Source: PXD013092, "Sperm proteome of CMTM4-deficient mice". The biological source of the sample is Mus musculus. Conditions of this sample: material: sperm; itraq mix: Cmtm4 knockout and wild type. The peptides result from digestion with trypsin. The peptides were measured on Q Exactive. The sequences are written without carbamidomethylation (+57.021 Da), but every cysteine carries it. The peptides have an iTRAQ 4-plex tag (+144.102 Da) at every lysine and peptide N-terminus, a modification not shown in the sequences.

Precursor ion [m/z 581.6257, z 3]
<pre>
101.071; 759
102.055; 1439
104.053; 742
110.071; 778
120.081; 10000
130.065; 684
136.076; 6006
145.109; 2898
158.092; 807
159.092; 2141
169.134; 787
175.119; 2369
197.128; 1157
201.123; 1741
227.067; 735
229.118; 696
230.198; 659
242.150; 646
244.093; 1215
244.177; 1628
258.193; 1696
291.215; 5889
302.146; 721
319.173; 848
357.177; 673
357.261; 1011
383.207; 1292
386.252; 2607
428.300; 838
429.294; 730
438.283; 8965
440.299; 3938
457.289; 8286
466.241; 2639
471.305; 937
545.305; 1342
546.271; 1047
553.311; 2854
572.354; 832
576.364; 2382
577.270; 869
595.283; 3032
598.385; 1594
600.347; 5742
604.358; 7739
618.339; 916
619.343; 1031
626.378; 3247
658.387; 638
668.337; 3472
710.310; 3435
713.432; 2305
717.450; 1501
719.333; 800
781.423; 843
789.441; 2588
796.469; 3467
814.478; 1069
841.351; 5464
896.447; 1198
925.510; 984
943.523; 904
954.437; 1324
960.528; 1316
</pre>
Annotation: 175.119 -> y1 +R | 319.173 -> y3 +GS | 466.241 -> y4 +F | 595.283 -> y5 +E | 710.310 -> y6 +D | 841.351 -> y7 +M | 954.437 -> y8 +I | 244.177 -> b1 +V | 440.299 -> b3 +PV | 626.378 -> b4 +W | 789.441 -> b5 +Y | 158.092 -> y1-NH3 | 302.146 -> y3-NH3 | 577.270 -> y5-H2O | 598.385 -> a4 | 383.207 -> int(PVW) | 546.271 -> int(PVWY) | 102.055 -> imm. E | 104.053 -> imm. M | 120.081 -> imm. F | 136.076 -> imm. Y | 159.092 -> imm. W | 145.109 -> intact tag
Peptide: VPVWYIMDEFGSR
Assignment confidence: 99%
Chemical formula: C79[13C]3H119N18[15N]O21S; Theoretical neutral mass: 1741.8620 Da; Intensity explained: 42%; Cleavages seen: 10 of 12; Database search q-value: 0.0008; Protein match: Tubulin--tyrosine ligase-like protein 12 (Ttll12, Q3UDE2); Position in protein: 183-195; Neutral mass: 1741.855 Da; Order not fixed by the main ion series: P2-V3, G11-S12